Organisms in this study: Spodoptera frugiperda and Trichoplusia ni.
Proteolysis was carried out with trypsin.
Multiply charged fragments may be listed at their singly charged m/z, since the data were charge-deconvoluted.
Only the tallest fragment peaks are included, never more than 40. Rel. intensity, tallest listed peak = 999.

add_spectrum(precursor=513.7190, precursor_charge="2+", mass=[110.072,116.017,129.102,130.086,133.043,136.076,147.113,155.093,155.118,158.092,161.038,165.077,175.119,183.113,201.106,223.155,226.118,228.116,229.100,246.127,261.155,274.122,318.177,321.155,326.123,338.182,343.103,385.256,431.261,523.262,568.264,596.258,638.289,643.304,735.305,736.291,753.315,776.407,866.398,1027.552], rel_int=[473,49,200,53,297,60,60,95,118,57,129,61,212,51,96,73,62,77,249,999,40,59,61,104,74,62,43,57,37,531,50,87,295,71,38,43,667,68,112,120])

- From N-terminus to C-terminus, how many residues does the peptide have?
  The peptide has 8 residues.

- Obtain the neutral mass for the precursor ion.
  Result 1025.423 Da; calc: (m/z − 1.00728) × 2.

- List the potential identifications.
  C[Carbamidomethyl]LDDGQYR - 99%

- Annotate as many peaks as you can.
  {"133.043": "a1", "136.076": "immonium Y", "158.092": "y1-NH3", "175.119": "y1", "246.127": "a2", "274.122": "b2", "321.155": "y2-NH3", "338.182": "y2", "523.262": "y4", "638.289": "y5", "735.305": "y6-H2O", "736.291": "y6-NH3", "753.315": "y6", "866.398": "y7"}

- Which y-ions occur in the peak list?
  y1, y2, y4, y5, y6 and y7.

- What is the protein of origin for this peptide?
  26S proteasome non-ATPase regulatory subunit 1 (LOC118267453, A0A2H1W0Q6, Spodoptera frugiperda), residues 140 to 147.

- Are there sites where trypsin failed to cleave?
  No.

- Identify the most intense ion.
  The peak at m/z 246.127 belongs to a2, i.e. the first 2 residues (CL), charge 1+, minus CO.